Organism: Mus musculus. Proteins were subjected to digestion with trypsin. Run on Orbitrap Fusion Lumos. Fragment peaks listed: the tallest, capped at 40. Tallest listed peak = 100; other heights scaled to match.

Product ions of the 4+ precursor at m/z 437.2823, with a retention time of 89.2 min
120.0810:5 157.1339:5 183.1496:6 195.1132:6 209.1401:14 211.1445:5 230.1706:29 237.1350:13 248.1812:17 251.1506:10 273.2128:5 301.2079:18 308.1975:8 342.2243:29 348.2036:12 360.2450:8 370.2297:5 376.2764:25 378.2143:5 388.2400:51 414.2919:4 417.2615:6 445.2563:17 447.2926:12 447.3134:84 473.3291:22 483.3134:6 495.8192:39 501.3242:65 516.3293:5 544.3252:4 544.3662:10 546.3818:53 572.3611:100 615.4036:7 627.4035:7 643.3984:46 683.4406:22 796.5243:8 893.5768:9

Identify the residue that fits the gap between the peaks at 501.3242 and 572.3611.
Peak-to-peak difference 71.0369; matches alanine (A), residue mass 71.0371.

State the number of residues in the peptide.
Its length is 13 residues.

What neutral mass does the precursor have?
1745.100 Da, i.e. (m/z − 1.00728) × 4.

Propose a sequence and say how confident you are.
{"[TMT6plex]-ASLAALPPLHVAK[TMT6plex]": "99%"}

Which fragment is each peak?
  572.3611 b4
  447.3134 y2
  501.3242 b3
  546.3818 y3
  388.2400 b2
  643.3984 b5
  495.8192 y7^2+
  342.2243 y4^2+
  230.1706 intact tag
  376.2764 y1
  473.3291 a3
  683.4406 y4
  301.2079 b1
  445.2563 int(PPLH)
  209.1401 int(HV-CO)
  237.1350 int(HV)
  348.2036 int(PLH)
  447.2926 y6^2+
  544.3662 a4
  251.1506 int(LH)
  893.5768 y6
  308.1975 int(LPP)
  360.2450 a2
  796.5243 y5
  615.4036 a5
  183.1496 int(LP-CO)
  483.3134 b3-H2O
  195.1132 int(PP)
  370.2297 b2-H2O
  273.2128 a1
  211.1445 int(LP)
  544.3252 int(PPLHV)

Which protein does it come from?
Dynactin subunit 1 (Dctn1, O08788), residues 1121 to 1133.

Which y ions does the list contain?
y1, y2, y3, y4, y5, y6 and y7.

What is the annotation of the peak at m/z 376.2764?
For m/z 376.2764, the assignment is y1: the last residue (K), charge 1+.